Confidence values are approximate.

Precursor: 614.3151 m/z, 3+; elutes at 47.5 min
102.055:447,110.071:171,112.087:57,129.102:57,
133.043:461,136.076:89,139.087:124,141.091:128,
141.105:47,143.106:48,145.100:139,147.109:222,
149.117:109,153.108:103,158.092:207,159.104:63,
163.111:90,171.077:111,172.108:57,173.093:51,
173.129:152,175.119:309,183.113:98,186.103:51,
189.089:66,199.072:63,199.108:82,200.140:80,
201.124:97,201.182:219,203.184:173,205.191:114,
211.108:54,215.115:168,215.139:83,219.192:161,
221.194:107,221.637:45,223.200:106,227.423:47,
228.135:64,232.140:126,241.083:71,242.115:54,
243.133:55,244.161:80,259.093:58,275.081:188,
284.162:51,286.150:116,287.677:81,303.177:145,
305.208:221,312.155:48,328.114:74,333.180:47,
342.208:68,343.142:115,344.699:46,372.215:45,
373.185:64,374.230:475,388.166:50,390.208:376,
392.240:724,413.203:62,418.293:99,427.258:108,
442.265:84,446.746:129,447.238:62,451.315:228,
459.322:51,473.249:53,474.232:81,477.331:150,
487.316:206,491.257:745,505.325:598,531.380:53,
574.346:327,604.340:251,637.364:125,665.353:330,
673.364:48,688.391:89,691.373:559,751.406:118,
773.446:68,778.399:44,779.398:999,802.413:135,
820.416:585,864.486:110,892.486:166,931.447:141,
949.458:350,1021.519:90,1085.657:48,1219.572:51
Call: (itraq8)-SLC(cam)NLEESITSAGR (very strong)
PTMs: an iTRAQ 8-plex tag on the N-terminus and carbamidomethylation on C3; Formula: C68[13C]7H129N22[15N]O28S; Calculated mass: 1839.9303 Da; Mass error: -3.7 ppm; Share of listed intensity explained: 64%; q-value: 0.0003; Residues the ladder does not order: none
Peak assignments:
- b4, 779.398
- y5, 491.257
- b1, 392.240
- b2, 505.325
- y8, 820.416
- y7, 691.373
- imm. C(cam), 133.043
- imm. E, 102.055
- y4, 390.208
- y9, 949.458
- b3, 665.353
- y1, 175.119
- y6, 604.340
- y1-17, 158.092
- b2-18, 487.316
- int. C(cam)N, 275.081
- y2-17, 215.115
- b5, 892.486
- int. SI-28, 173.129
- a2, 477.331
- y3, 303.177
- y9-18, 931.447
- y2, 232.140
- a3, 637.364
- a4, 751.406
- y3-17, 286.150
- int. TS-18, 171.077
- a5, 864.486
- int. SI-18, 183.113
- int. SI, 201.124
- b6, 1021.519
- int. IT, 215.139
- y5-17, 474.232
- int. NL-28, 200.140
- int. EE-18, 241.083
- int. TS, 189.089
- y4-17, 373.185
- int. NL, 228.135
- int. EE, 259.093
- imm. R-17, 112.087
- int. LE, 243.133
- y5-18, 473.249
- int. LC(cam)N, 388.166
- y7-18, 673.364

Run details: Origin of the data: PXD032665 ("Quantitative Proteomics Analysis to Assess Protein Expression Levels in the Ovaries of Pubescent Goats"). The sample under study is from Capra hircus. Protease for the digest: trypsin. Acquisition instrument: Q Exactive HF.